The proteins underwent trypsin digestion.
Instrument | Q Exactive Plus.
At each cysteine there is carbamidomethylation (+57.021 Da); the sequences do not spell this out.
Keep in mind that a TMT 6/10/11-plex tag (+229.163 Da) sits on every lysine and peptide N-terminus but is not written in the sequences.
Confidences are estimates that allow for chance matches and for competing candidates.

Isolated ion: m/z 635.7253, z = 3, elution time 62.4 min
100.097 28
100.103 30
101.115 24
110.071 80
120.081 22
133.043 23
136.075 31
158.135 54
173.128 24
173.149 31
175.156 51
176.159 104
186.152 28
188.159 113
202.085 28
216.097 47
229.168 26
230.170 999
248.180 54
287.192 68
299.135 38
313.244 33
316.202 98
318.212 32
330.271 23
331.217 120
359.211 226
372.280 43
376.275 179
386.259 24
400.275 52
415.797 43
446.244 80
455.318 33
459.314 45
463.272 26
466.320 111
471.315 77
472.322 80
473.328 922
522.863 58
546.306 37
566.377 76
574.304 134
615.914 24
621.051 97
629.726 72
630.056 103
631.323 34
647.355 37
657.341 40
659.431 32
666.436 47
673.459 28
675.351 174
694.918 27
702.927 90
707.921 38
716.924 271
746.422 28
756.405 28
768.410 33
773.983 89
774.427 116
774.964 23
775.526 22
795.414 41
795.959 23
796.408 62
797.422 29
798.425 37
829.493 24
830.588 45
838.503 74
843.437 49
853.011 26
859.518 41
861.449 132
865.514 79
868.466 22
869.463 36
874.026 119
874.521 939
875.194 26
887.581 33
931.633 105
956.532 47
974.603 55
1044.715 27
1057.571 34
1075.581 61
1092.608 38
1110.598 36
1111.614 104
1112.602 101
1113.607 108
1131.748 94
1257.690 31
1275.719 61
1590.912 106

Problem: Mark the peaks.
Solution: y1 (376.275) | y2 (473.328) | y3 (830.588) | y3++ (415.797) | y4 (931.633) | y4++ (466.320) | y5 (1044.715) | y5++ (522.863) | y6 (1131.748) | y6++ (566.377) | y7++ (615.914) | y8++ (666.436) | y10++ (773.983) | b1 (359.211) | b2 (446.244) | b3 (574.304) | b4 (675.351) | b6 (861.449) | b8 (1075.581) | b9++ (716.924) | y2-H2O (455.318) | b4-H2O (657.341) | b5-H2O (756.405) | b6-H2O (843.437) | b7-H2O (956.532) | b8-H2O (1057.571) | b9-H2O++ (707.921) | a1 (331.217) | a3 (546.306) | a4 (647.355) | precursor-H2O+++ (629.726) | precursor-NH3+++ (630.056) | internal SQ (216.097) | internal TK (459.314) | internal SITK (659.431) | tag ion (230.170)

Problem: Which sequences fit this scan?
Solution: ESQTVSITKPK [0.99]